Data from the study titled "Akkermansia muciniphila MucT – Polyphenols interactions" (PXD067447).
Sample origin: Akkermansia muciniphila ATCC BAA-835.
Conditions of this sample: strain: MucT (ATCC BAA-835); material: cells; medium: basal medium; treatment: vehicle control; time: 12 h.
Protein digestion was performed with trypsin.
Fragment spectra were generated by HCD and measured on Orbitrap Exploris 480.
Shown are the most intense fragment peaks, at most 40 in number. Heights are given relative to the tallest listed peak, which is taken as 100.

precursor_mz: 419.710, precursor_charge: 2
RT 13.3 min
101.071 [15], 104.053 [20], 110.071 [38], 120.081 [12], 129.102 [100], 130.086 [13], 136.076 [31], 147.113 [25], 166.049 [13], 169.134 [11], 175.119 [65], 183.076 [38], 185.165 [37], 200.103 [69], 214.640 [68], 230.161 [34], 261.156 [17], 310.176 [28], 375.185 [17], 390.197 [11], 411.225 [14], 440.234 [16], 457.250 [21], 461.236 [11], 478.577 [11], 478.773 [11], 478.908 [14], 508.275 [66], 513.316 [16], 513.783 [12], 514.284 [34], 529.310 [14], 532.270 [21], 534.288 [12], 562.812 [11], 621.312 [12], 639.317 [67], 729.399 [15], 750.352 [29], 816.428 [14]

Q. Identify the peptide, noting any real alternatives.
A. AQMPTYK
Confidence: almost certain

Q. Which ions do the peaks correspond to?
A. 101.071: immonium Q; 104.053: immonium M; 129.102: y1-18; 130.086: y1-17; 136.076: immonium Y; 147.113: y1; 183.076: b2-17; 200.103: b2; 310.176: y2; 375.185: y6-18^2; 411.225: y3; 508.275: y4; 621.312: y5-18; 639.317: y5; 750.352: y6-17
Probable co-eluting peptide: VIVKSPVAAEGGK (3+, m/z 418.92): 261.156: y3; 390.197: y4; 461.236: y5; 532.270: y6